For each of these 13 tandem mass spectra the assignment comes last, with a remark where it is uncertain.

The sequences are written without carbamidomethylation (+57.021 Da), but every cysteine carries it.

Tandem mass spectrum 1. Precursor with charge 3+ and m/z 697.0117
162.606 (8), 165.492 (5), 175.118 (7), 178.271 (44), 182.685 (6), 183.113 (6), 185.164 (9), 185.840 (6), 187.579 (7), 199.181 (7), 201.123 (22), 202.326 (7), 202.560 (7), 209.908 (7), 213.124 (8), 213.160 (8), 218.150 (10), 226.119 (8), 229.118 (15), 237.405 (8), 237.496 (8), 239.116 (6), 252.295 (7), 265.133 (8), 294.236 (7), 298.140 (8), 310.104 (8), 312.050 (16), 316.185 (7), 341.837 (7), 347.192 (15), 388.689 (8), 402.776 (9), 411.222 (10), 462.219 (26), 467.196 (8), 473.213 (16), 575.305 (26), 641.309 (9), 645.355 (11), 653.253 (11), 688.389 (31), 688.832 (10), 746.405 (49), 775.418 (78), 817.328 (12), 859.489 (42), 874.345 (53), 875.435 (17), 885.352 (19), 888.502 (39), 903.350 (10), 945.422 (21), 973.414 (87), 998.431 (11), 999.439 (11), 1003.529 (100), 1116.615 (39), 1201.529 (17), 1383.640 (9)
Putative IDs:
1. ARSTS[+79.9663]SFGVIDLSIIDEAK, outside chance, 35%
2. ARS[+79.9663]TSSFGVIDLSIIDEAK, outside chance, 30%
3. ARSTSS[+79.9663]FGVIDLSIIDEAK, outside chance, 20%
4. ARST[+79.9663]SSFGVIDLSIIDEAK, outside chance, 15%
Neutral mass: 2088.013 Da
Fragment annotation, assuming the first: y2 at 218.150, y3 at 347.192, y4 at 462.219, y5 at 575.305, y6 at 688.389, y7 at 775.418, y8 at 888.502, y9 at 1003.529, y10 at 1116.615, b7 at 817.328, b8 at 874.345, b9 at 973.414, b11 at 1201.529, y2-NH3 at 201.123, b8-H3PO4(2+) at 388.689, b9-H3PO4 at 875.435, b13-H2O at 1383.640, a9 at 945.422, int(VI-CO) at 185.164, int(VI) at 213.160, int(ID) at 229.118

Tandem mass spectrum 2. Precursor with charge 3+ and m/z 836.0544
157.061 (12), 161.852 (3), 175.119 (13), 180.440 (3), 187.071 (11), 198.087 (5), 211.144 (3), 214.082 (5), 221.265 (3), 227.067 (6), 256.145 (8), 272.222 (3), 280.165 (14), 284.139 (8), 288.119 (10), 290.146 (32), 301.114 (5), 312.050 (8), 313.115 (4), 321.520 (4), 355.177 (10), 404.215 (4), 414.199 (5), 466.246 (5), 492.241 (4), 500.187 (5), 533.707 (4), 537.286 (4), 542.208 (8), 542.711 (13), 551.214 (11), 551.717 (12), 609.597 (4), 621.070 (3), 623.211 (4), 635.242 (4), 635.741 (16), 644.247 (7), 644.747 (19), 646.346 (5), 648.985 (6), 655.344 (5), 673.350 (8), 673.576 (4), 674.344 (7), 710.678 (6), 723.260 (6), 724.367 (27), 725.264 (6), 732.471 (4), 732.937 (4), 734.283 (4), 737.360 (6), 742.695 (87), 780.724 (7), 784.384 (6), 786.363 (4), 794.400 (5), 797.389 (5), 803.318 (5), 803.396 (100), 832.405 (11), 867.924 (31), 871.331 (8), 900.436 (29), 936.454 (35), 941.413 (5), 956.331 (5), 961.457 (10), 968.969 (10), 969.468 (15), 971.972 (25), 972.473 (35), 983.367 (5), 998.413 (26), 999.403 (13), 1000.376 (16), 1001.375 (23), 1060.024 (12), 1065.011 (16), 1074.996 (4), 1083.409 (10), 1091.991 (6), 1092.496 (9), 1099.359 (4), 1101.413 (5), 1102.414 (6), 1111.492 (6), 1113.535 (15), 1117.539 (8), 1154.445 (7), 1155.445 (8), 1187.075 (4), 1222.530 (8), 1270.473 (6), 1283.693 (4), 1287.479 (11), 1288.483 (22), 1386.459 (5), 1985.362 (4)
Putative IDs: no peptide assigned
Neutral mass: 2505.141 Da

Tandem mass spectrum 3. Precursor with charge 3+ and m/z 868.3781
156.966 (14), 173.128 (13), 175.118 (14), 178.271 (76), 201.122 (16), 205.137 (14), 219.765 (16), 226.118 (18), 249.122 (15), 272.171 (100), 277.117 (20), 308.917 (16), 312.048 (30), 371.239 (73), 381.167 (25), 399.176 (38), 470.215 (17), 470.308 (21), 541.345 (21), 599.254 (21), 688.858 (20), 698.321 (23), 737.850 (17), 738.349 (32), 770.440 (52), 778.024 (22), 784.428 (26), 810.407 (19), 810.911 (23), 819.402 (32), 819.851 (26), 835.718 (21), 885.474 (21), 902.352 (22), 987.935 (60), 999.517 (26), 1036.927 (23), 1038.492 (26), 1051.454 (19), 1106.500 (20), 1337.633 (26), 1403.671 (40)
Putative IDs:
1. FEPDS[+79.9663]DTQTVTSSENTQDAVVPR, uncertain, 50%
2. FEPDSDT[+79.9663]QTVTSSENTQDAVVPR, outside chance, 30%
3. FEPDSDTQT[+79.9663]VTSSENTQDAVVPR, outside chance, 5%
4. FEPDSDTQTVTSS[+79.9663]ENTQDAVVPR, outside chance, 5%
Neutral mass: 2602.112 Da
Fragment annotation, assuming the first: y1 at 175.118, y2 at 272.171, y3 at 371.239, y4 at 470.308, y5 at 541.345, y7 at 784.428, y8 at 885.474, y9 at 999.517, y13 at 1403.671, b2 at 277.117, b8-H3PO4 at 902.352, a2 at 249.122, precursor-H3PO4(3+) at 835.718

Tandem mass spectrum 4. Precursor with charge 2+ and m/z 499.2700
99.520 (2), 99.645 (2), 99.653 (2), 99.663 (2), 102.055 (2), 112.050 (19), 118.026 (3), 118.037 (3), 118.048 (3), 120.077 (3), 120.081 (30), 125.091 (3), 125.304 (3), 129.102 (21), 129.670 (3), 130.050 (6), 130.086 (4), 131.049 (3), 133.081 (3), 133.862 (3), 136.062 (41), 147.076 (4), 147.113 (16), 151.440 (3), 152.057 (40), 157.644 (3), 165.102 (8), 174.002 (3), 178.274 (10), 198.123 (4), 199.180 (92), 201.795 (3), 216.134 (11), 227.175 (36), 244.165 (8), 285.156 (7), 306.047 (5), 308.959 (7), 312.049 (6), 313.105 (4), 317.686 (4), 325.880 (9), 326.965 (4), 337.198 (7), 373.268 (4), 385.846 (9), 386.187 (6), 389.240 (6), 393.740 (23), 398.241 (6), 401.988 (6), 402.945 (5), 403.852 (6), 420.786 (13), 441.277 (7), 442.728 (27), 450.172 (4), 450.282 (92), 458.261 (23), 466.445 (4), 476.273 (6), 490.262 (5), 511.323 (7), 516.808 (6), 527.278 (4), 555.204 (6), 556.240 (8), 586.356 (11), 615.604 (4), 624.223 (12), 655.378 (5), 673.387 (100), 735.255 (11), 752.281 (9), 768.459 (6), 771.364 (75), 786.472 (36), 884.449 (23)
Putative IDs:
1. ILSKS[+79.9663]ELK, probable, 95%
Mods: phosphorylation on S5 | Calculated monoisotopic mass: 996.5257 Da | Explained intensity: 62% | Neutral mass: 996.525 Da
Fragment annotation: y1 at 147.113, y3 at 389.240, y4 at 556.240, y6 at 771.364, y6(2+) at 386.187, y7 at 884.449, y7(2+) at 442.728, b2 at 227.175, y1-H2O at 129.102, y1-NH3 at 130.086, y4-H3PO4 at 458.261, y5-H3PO4 at 586.356, y6-H3PO4 at 673.387, y6-H3PO4(2+) at 337.198, y7-H3PO4 at 786.472, y7-H3PO4(2+) at 393.740, b5-H3PO4 at 511.323, a2 at 199.180, precursor-H3PO4(2+) at 450.282, precursor-H2O(2+) at 490.262, int(SK-H2O) at 198.123, int(SK) at 216.134, imm(E) at 102.055

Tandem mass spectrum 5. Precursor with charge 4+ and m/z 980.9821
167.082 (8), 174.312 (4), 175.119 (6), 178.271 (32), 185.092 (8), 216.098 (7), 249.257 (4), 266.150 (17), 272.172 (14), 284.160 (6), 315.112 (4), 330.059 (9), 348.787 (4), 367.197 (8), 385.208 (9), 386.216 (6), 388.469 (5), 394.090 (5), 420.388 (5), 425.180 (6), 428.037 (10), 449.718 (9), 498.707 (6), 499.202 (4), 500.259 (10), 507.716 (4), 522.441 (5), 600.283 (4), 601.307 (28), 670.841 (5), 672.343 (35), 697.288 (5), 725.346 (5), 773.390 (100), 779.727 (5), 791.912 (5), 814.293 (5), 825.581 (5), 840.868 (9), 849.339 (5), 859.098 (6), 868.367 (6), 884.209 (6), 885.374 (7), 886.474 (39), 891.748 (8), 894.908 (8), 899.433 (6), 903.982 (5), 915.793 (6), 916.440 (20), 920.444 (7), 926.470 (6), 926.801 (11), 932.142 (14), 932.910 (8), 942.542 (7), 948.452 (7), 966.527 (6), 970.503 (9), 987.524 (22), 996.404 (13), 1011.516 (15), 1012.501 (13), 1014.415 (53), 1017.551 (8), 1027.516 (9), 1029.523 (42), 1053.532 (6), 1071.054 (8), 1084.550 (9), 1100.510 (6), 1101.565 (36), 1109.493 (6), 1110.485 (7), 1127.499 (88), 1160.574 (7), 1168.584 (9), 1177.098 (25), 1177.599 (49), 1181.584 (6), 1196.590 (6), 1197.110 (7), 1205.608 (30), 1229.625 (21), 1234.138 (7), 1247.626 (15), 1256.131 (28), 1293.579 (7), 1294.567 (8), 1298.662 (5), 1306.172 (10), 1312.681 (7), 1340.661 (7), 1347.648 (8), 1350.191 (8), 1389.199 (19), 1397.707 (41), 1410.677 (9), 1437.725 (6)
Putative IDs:
1. KISS[+79.9663]SNSTEIPSVTGPDALKSQQQQQNTITATNNPR, outside chance, 35%
2. KIS[+79.9663]SSNSTEIPSVTGPDALKSQQQQQNTITATNNPR, outside chance, 30%
3. KISSS[+79.9663]NSTEIPSVTGPDALKSQQQQQNTITATNNPR, outside chance, 25%
4. KISSSNS[+79.9663]TEIPSVTGPDALKSQQQQQNTITATNNPR, outside chance, 10%
Neutral mass: 3919.899 Da
Fragment annotation, assuming the first: y1 at 175.119, y2 at 272.172, y3 at 386.216, y4 at 500.259, y5 at 601.307, y6 at 672.343, y7 at 773.390, y8 at 886.474, y9 at 987.524, y10 at 1101.565, y11 at 1229.625, y19(2+) at 1071.054, y21(2+) at 1177.098, y22(2+) at 1205.608, y23(2+) at 1256.131, y26(2+) at 1397.707, y26(3+) at 932.142, b6 at 697.288, b8 at 885.374, b9 at 1014.415, b9(2+) at 507.716, b10 at 1127.499, y9-NH3 at 970.503, y12-NH3 at 1340.661, y21-NH3(2+) at 1168.584, y23-NH3(2+) at 1247.626, y26-NH3(2+) at 1389.199, b9-H3PO4 at 916.440, b9-H2O at 996.404, b9-H2O(2+) at 498.707, b9-NH3(2+) at 499.202, b10-H3PO4 at 1029.523, b10-H2O at 1109.493, b12-H2O at 1293.579, b12-NH3 at 1294.567, b13-H3PO4 at 1312.681, int(PS-H2O) at 167.082, int(PS) at 185.092, int(SQ) at 216.098, int(PSV-H2O) at 266.150, int(PSV) at 284.160, int(PSVT) at 385.208, b10-H2O M+1 at 1110.485, y21(2+) M+1 at 1177.599

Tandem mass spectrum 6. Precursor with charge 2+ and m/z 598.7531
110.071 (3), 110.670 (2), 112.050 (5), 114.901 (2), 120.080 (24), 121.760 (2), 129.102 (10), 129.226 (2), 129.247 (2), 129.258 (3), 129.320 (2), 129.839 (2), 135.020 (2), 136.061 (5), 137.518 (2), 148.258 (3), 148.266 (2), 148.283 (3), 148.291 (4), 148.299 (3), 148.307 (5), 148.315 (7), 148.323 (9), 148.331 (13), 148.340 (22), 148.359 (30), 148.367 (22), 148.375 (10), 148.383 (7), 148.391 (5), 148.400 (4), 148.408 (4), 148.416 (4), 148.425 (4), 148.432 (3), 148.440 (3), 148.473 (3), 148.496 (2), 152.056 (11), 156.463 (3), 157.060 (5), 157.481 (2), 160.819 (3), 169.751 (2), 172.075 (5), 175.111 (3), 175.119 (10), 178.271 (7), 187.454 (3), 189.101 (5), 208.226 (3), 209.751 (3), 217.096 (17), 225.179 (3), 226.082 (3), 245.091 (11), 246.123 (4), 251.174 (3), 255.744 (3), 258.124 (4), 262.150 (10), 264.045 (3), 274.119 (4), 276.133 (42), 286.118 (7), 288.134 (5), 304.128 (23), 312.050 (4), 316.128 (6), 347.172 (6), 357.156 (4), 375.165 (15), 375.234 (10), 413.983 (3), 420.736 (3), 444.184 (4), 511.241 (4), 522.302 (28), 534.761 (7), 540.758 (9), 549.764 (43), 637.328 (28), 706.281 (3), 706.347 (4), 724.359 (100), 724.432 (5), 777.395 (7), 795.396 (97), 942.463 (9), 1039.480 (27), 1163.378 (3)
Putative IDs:
1. SS[+79.9663]FASDFLSR, favoured, 65%
2. S[+79.9663]SFASDFLSR, outside chance, 35%
Neutral mass: 1195.492 Da
Fragment annotation, assuming the first: y1 at 175.119, y2 at 262.150, y3 at 375.234, y4 at 522.302, y5 at 637.328, y6 at 724.359, y7 at 795.396, y8 at 942.463, y6-H2O at 706.347, b2-H3PO4 at 157.060, b3-H3PO4 at 304.128, b4-H3PO4 at 375.165, precursor-H3PO4(2+) at 549.764, imm(F) at 120.080

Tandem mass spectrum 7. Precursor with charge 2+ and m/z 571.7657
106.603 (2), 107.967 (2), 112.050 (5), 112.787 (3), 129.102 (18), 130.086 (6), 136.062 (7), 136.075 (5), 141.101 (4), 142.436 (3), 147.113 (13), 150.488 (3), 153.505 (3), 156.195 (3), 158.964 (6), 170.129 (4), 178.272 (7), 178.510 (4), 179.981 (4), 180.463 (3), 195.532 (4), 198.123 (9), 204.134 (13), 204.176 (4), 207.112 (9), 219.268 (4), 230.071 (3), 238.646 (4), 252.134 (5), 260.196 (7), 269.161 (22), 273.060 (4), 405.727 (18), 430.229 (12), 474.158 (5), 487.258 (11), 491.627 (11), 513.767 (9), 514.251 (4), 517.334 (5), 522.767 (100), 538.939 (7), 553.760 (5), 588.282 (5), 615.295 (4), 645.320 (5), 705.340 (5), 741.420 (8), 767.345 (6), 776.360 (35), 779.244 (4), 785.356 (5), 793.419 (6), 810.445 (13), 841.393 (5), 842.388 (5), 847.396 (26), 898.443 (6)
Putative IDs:
1. AYS[+79.9663]SHKELK, probable, 90%
2. AYSS[+79.9663]HKELK, outside chance, 10%
Mods: phosphorylation on S3 | Calculated monoisotopic mass: 1141.5169 Da | Explained intensity: 43% | Neutral mass: 1141.517 Da
Fragment annotation, assuming the first: y1 at 147.113, y2 at 260.196, y4 at 517.334, y6 at 741.420, y1-H2O at 129.102, y1-NH3 at 130.086, y7-H3PO4 at 810.445, y7-H3PO4(2+) at 405.727, y8-H3PO4(2+) at 487.258, b7-H3PO4 at 785.356, b8-H3PO4 at 898.443, a2 at 207.112, precursor-H3PO4(2+) at 522.767, imm(Y) at 136.075

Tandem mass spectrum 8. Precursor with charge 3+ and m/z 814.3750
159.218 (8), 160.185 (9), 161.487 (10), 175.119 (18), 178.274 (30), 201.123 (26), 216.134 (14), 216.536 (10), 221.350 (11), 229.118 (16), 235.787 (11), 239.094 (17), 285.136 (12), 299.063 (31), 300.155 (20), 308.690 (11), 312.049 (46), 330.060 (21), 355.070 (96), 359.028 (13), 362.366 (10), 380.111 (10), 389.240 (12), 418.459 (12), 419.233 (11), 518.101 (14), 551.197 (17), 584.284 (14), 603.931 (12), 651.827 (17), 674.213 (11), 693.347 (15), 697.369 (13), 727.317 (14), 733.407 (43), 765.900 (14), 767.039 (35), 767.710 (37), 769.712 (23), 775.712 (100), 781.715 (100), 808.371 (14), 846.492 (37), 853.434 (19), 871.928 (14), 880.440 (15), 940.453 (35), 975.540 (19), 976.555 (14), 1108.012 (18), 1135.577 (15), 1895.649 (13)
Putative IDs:
1. VEAFHINETT[+79.9663]DEEISKELEK, probable, 90%
2. VEAFHINET[+79.9663]TDEEISKELEK, outside chance, 10%
Mods: phosphorylation on T10 | Calculated monoisotopic mass: 2440.1047 Da | Explained intensity: 33% | Neutral mass: 2440.103 Da
Fragment annotation, assuming the first: y3 at 389.240, y6 at 733.407, y7 at 846.492, y8 at 975.540, b2 at 229.118, b3 at 300.155, b5 at 584.284, b6 at 697.369, b8 at 940.453, y11-H3PO4(2+) at 651.827, y15-H3PO4(2+) at 880.440, a2 at 201.123, precursor-H3PO4(3+) at 781.715, precursor-H2O(3+) at 808.371, y8 M+1 at 976.555

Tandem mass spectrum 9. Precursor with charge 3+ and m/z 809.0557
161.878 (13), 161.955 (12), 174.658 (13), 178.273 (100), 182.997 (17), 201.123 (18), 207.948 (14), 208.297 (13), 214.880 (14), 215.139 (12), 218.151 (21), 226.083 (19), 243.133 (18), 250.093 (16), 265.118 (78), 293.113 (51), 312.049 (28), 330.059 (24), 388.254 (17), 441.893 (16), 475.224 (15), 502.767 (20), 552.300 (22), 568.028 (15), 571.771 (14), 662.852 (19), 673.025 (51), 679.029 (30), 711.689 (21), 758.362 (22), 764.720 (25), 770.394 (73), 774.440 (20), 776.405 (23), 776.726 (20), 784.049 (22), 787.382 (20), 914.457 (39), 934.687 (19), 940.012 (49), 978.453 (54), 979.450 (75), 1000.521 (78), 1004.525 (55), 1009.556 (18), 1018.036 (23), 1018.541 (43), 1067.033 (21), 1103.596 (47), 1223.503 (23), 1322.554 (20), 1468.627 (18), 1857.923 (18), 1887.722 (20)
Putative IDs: not identified
Neutral mass: 2424.145 Da

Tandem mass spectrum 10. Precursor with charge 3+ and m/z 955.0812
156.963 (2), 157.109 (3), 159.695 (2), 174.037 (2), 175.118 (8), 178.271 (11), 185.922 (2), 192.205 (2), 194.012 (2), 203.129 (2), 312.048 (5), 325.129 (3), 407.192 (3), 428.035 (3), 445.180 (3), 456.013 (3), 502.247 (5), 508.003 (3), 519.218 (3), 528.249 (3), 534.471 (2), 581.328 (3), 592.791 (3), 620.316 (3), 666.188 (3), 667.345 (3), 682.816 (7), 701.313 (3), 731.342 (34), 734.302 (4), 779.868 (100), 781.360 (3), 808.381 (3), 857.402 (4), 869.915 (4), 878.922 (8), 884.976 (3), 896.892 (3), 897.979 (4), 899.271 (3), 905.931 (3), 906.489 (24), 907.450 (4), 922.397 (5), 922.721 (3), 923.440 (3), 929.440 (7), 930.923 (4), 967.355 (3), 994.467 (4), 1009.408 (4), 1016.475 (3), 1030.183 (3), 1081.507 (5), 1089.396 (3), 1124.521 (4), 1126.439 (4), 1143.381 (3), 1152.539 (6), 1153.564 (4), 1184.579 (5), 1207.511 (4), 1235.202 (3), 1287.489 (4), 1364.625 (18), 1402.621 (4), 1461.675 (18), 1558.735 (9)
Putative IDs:
1. TSNS[+79.9663]FNTSSTPTPPPDASSGVMAMKDR, outside chance, 35%
2. TS[+79.9663]NSFNTSSTPTPPPDASSGVMAMKDR, outside chance, 30%
3. T[+79.9663]SNSFNTSSTPTPPPDASSGVMAMKDR, outside chance, 25%
4. TSNSFNT[+79.9663]SSTPTPPPDASSGVMAMKDR, outside chance, 5%
Neutral mass: 2862.222 Da
Fragment annotation, assuming the first: y1 at 175.118, y5 at 620.316, y8 at 907.450, y10 at 1081.507, y11 at 1152.539, y13 at 1364.625, y13(2+) at 682.816, y14 at 1461.675, y14(2+) at 731.342, y15 at 1558.735, y15(2+) at 779.868, y17(2+) at 878.922, y18(2+) at 929.440, y20(2+) at 1016.475, y1-H2O at 157.109, y17-H2O(2+) at 869.915, b5-H3PO4 at 519.218, b7-H3PO4 at 734.302, b10-H3PO4 at 1009.408, b12-H3PO4 at 1207.511, b12-H2O at 1287.489, int(PPPD) at 407.192

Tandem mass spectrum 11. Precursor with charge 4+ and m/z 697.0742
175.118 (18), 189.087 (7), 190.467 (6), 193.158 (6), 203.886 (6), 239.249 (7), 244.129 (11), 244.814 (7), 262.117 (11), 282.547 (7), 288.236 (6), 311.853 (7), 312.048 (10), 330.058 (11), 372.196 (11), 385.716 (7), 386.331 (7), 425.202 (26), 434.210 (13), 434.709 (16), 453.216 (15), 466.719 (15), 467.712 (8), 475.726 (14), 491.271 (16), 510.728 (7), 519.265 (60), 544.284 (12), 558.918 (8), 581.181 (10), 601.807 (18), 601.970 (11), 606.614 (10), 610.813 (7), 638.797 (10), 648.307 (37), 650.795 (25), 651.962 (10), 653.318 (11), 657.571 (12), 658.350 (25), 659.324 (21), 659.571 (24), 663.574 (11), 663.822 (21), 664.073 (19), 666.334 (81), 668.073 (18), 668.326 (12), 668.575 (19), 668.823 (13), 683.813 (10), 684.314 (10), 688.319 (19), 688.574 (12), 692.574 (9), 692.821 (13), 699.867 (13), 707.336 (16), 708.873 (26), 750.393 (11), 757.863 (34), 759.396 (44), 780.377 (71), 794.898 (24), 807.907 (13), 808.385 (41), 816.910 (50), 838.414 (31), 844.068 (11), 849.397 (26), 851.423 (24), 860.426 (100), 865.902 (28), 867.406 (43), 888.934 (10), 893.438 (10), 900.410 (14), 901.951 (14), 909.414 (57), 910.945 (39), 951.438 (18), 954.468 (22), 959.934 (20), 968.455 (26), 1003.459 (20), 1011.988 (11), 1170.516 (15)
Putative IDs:
1. RQSFFNSTSDTTLSRDETS[+79.9663]LKER, uncertain, 50%
2. RQSFFNSTSDTTLSRDET[+79.9663]SLKER, outside chance, 25%
3. RQSFFNSTSDTTLS[+79.9663]RDETSLKER, outside chance, 20%
Neutral mass: 2784.268 Da
Fragment annotation, assuming the first: y1 at 175.118, y10(2+) at 650.795, y11(2+) at 707.336, y12(2+) at 757.863, y13(2+) at 808.385, y14(2+) at 865.902, y15(2+) at 909.414, y15(3+) at 606.614, y16(2+) at 959.934, y17(2+) at 1003.459, b3 at 372.196, b4 at 519.265, b5 at 666.334, b6 at 780.377, b7 at 867.406, b7(2+) at 434.210, b8 at 968.455, b10 at 1170.516, y10-H3PO4(2+) at 601.807, y11-H3PO4(2+) at 658.350, y12-H3PO4(2+) at 708.873, y13-H3PO4(2+) at 759.396, y14-H3PO4(2+) at 816.910, y15-H3PO4(2+) at 860.426, y15-H2O(2+) at 900.410, y16-H3PO4(2+) at 910.945, y17-H3PO4(2+) at 954.468, b7-H2O at 849.397, b7-H2O(2+) at 425.202, b8-NH3 at 951.438, b8-H2O(2+) at 475.726, a4 at 491.271, precursor-H2O(4+) at 692.574, precursor-NH3(4+) at 692.821, int(ST) at 189.087, int(FN) at 262.117

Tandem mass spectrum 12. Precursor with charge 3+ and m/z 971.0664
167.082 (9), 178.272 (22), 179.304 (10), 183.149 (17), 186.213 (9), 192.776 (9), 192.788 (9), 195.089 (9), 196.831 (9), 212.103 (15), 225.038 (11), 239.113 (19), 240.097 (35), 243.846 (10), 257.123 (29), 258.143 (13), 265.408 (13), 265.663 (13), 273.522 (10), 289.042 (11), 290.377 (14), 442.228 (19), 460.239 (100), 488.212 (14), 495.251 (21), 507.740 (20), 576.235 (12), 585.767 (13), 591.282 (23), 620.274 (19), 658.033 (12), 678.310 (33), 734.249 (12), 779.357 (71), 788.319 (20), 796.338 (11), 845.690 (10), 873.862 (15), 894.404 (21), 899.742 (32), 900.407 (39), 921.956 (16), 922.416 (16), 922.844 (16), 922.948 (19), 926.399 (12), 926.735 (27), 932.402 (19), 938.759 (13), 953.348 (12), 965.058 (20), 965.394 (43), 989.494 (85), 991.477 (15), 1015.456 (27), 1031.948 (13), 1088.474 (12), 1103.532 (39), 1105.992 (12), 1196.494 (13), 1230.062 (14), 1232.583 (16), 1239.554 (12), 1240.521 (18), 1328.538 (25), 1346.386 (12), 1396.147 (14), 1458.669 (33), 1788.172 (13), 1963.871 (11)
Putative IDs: no peptide assigned
Neutral mass: 2910.177 Da

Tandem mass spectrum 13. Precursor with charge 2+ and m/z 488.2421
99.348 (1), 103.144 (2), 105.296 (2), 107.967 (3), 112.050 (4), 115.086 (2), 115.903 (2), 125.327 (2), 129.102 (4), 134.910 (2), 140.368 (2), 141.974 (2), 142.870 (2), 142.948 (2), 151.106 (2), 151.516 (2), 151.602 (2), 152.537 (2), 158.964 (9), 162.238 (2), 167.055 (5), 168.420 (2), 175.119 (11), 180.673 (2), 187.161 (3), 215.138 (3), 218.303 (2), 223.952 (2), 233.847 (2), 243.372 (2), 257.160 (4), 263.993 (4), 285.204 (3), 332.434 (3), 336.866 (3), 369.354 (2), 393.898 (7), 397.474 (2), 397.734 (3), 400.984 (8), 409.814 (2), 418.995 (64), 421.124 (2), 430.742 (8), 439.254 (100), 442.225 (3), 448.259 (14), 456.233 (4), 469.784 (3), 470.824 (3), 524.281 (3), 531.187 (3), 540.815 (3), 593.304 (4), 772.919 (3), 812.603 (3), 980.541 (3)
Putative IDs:
1. RKS[+79.9663]YSVR, probable, 90%
2. RKSYS[+79.9663]VR, outside chance, 10%
Mods: phosphorylation on S3 | Calculated monoisotopic mass: 974.4699 Da | Explained intensity: 36% | Neutral mass: 974.470 Da
Fragment annotation, assuming the first: y1 at 175.119, y4 at 524.281, b2 at 285.204, y2-NH3 at 257.160, y5-H3PO4 at 593.304, precursor-H3PO4(2+) at 439.254

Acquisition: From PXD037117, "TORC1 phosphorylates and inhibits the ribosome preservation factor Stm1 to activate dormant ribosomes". Species listed for the study: Saccharomyces cerevisiae and Homo sapiens. Which instrument? Orbitrap Fusion Lumos.